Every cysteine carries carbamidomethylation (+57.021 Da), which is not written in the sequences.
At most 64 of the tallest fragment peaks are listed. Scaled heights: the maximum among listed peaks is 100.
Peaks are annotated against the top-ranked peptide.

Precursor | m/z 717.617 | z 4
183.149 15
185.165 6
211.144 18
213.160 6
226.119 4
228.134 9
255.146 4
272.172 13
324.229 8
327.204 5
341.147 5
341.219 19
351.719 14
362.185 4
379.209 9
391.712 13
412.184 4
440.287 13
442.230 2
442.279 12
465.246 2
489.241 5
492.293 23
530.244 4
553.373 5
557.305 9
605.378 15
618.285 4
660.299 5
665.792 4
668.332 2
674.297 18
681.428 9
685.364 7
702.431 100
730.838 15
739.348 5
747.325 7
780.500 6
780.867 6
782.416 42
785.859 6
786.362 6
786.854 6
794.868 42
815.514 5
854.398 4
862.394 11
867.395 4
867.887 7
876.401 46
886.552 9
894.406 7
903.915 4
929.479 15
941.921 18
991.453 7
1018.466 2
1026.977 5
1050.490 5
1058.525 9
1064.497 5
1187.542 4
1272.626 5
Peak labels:
  379.209 y3
  492.293 y4
  605.378 y5
  702.431 y6
  351.719 y6++
  815.514 y7
  886.552 y8
  1050.490 b10
  674.297 b12++
  730.838 b13++
  794.868 b14++
  530.244 b14+++
  876.401 b15++
  941.921 b16++
  991.453 b17++
  1026.977 b18++
  362.185 y3-NH3
  785.859 b14-H2O++
  786.362 b14-NH3++
  867.395 b15-H2O++
  867.887 b15-NH3++
  1018.466 b18-NH3++
  183.149 internal-PL-CO
  211.144 internal-PL
  228.134 internal-LN
  324.229 internal-IPL
Peptide: GPLNNPADRDHCIQYMVAIPLLFGR
Confidence: 99%
Modified residues: only the fixed ones
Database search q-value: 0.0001
Neutral mass: 2866.439 Da
Likely interfering peptide: IVQVIGAVVDVEFPQDAVPR/3 at m/z 717.73, with b2 213.160, y2 272.172, b3 341.219, b4 440.287, y4 442.279, b5 553.373, y5 557.305, b7 681.428, y6 685.364, b8 780.500, y7 782.416, y8 929.479, y9 1058.525, y11 1272.626

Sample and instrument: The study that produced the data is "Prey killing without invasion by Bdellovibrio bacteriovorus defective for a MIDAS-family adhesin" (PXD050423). Sample conditions: organism: Escherichia coli prey with Bdellovibrio bacteriovorus predator; strain: B. bacteriovorus HD100 Δbd0875 on E. coli S17-1; material: empty bdelloplasts enriched by Percoll gradient; genotype: predator deletion of bd0875 (MIDAS adhesin). Digestion protease: trypsin. Spectra from Q Exactive, fragmentation method HCD.